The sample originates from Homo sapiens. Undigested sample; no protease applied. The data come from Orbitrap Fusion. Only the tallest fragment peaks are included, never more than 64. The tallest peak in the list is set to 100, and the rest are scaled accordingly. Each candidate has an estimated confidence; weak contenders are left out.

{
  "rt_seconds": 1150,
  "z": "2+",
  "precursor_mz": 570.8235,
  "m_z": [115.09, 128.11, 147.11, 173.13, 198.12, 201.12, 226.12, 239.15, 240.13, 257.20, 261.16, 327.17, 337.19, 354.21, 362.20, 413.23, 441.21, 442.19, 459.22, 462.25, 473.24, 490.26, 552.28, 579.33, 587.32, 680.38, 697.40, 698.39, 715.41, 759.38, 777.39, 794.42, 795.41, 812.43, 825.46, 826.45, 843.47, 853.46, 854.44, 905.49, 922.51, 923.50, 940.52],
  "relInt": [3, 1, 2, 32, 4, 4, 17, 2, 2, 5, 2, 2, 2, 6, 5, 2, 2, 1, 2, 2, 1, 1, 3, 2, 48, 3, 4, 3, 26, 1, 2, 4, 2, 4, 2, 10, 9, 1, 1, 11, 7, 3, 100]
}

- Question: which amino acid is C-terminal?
  Lysine, i.e. K.

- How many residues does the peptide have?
  Number of residues: 10.

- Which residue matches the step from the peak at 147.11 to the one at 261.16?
  Gap: 114.05 | Match: asparagine (N) | Residue mass: 114.04

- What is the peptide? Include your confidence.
  SIPQKPQTNK
Confidence: almost certain, 99%

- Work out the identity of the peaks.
  - 147.11: y1
- 173.13: a2
- 198.12: int PQ-CO
- 201.12: b2
- 226.12: int PQ
- 261.16: y2
- 327.17: int PQT
- 354.21: int PQK
- 362.20: y3
- 413.23: y7-H2O²⁺
- 441.21: int PQTN
- 462.25: y8-NH3²⁺
- 473.24: y4-NH3
- 490.26: y4
- 579.33: int PQKPQ
- 587.32: y5
- 680.38: int PQKPQT
- 697.40: y6-H2O
- 698.39: y6-NH3
- 715.41: y6
- 825.46: y7-H2O
- 826.45: y7-NH3
- 843.47: y7
- 922.51: y8-H2O
- 923.50: y8-NH3
- 940.52: y8

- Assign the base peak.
  At m/z 940.52: y8, corresponding to the last 8 residues (PQKPQTNK), charge 1+.

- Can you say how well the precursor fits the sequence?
  Computed m/z 570.8222, giving +2.3 ppm error.